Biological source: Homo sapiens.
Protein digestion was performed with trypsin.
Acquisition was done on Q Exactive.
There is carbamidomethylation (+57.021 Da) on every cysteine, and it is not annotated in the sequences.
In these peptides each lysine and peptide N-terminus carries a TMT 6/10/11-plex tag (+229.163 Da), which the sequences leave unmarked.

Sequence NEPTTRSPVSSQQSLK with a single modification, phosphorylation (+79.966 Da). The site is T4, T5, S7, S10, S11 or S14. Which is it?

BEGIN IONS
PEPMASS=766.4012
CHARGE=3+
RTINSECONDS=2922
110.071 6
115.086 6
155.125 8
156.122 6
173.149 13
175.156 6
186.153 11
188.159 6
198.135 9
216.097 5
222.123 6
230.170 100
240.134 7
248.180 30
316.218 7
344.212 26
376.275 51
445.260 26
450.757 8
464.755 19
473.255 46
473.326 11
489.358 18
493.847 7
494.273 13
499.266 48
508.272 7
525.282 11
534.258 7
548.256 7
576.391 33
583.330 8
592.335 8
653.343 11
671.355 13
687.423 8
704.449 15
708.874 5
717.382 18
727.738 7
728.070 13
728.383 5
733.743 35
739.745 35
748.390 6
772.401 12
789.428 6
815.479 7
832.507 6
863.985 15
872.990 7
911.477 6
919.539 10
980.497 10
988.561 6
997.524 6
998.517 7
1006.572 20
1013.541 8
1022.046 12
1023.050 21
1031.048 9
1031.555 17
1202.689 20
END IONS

site: S7 | peptide: NEPTTRS(ph)PVSSQQSLK. S7 fits b6²⁺ at 464.755 and b5 at 772.401; the alternative, T5, fails to. S7, not T4, is consistent with b6²⁺ at 464.755, b4 at 671.355 and b5 at 772.401. Checked against b7²⁺ at 548.256, y7 at 1006.572 and y9 at 1202.689: S7 fits, no fit for S10.

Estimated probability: 0.99
Peak assignments:
216.10 internal SQ
230.17 tag ion
316.22 a1
344.21 b1
376.28 y1
445.26 a2
464.76 b6²⁺
473.26 b2
489.36 y2
499.27 b7-H3PO4²⁺
548.26 b7²⁺
576.39 y3
653.34 b4-H2O
671.36 b4
687.42 y4-NH3
704.45 y4
733.74 parent-H3PO4³⁺
748.39 b12-H3PO4²⁺
772.40 b5
815.48 y5-NH3
832.51 y5
863.99 y14-H3PO4²⁺
911.48 b6-NH3
919.54 y6
988.56 y7-H2O
997.52 b7-H3PO4
1006.57 y7
1202.69 y9